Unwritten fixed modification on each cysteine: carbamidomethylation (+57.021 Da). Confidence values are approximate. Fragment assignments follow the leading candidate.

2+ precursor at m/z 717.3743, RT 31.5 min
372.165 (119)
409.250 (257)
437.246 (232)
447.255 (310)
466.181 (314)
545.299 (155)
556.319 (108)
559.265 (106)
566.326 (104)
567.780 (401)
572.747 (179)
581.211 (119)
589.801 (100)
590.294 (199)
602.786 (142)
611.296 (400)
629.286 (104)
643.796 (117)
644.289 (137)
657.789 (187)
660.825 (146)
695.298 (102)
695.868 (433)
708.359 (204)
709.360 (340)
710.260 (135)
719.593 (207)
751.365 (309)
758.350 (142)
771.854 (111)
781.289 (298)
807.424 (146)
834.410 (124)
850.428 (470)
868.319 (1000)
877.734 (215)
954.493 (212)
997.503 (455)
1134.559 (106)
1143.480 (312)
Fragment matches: 751.365 = y5; 850.428 = y6 +V; 997.503 = y7 +F; 1134.559 = y8 +H; 567.780 = y8++; 611.296 = y9++ +S; 660.825 = y10++ +V; 437.246 = b4; 559.265 = y8-NH3++; 602.786 = y9-NH3++; 409.250 = a4; 708.359 = precursor-H2O++; 372.165 = int(SHF)
Top candidate: LVSHFVEEFK[Carbamyl]R 80%

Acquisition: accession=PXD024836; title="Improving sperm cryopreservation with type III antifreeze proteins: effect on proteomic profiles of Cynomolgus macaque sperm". Sample details: organism: Macaca fascicularis; material: sperm. Enzymatic digestion was performed using trypsin. Data acquired on timsTOF Pro.